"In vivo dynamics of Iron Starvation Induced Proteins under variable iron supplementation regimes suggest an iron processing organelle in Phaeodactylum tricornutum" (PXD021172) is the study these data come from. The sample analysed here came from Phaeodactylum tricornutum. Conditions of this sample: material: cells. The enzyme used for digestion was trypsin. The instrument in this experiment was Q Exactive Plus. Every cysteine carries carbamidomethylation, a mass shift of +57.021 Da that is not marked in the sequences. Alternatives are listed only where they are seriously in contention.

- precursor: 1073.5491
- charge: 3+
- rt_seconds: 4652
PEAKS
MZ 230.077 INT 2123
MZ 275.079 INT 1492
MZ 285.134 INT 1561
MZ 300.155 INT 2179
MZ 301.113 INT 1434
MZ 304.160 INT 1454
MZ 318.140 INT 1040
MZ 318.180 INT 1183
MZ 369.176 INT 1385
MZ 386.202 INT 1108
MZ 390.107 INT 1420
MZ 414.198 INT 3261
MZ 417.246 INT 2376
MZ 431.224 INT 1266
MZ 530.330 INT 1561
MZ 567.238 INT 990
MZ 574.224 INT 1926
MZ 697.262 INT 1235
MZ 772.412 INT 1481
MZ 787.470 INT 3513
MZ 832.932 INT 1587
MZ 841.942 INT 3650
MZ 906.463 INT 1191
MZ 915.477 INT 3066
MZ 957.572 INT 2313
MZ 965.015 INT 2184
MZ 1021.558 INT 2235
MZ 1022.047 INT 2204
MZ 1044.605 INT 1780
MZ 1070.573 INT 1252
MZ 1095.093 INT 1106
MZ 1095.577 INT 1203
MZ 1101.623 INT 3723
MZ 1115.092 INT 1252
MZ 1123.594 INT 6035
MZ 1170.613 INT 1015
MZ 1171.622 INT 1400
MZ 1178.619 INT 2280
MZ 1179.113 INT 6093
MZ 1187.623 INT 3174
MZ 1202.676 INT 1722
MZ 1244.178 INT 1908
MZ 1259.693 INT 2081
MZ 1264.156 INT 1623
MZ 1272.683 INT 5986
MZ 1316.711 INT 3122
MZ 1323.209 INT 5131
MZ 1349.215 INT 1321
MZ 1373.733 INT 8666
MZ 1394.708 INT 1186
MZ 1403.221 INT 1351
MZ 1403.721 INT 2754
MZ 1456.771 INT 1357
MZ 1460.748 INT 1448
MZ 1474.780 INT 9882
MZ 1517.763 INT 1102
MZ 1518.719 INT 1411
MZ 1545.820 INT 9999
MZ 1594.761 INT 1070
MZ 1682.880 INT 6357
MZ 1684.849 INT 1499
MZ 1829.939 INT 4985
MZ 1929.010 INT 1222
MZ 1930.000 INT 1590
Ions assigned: 304.160 (y2) | 417.246 (y3) | 530.330 (y4) | 787.470 (y7) | 957.572 (y9) | 1044.605 (y10) | 1101.623 (y11) | 1202.676 (y12) | 1259.693 (y13) | 1316.711 (y14) | 1373.733 (y15) | 1474.780 (y16) | 1545.820 (y17) | 1682.880 (y18) | 841.942 (y18^2) | 1829.939 (y19) | 915.477 (y19^2) | 1929.010 (y20) | 965.015 (y20^2) | 1021.558 (y21^2) | 1095.093 (y22^2) | 1123.594 (y23^2) | 1187.623 (y24^2) | 1244.178 (y25^2) | 1272.683 (y26^2) | 1323.209 (y27^2) | 1403.221 (y28^2) | 1517.763 (y30^2) | 300.155 (b3) | 414.198 (b4) | 574.224 (b5) | 1456.771 (y16-H2O) | 832.932 (y18-H2O^2) | 906.463 (y19-H2O^2) | 1115.092 (y23-NH3^2) | 1178.619 (y24-H2O^2) | 1179.113 (y24-NH3^2) | 1264.156 (y26-NH3^2) | 1394.708 (y28-NH3^2) | 1518.719 (b14-H2O) | 386.202 (a4) | 230.077 (internal-DN) | 275.079 (internal-NC) | 285.134 (internal-FH) | 301.113 (internal-ADN) | 318.180 (internal-GFL) | 390.107 (internal-DNC) | 1403.721 (y28^2 M+1) | 1930.000 (y20 M+1)
Candidate peptides: {"LADNCTGLQGFLVFHATGGGTGSGLGSLLLER": 0.99}
Chemical formula: C140H224N40O45S
Monoisotopic mass: 3217.6190 Da
Mass error: +2.0 ppm
Intensity explained: 88%
Backbone bonds with an ion: 26 of 31
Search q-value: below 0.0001
Neutral mass: 3217.625 Da
Residues whose order the peaks leave open: L1-A2, G24-L25, G26-L28, E31-R32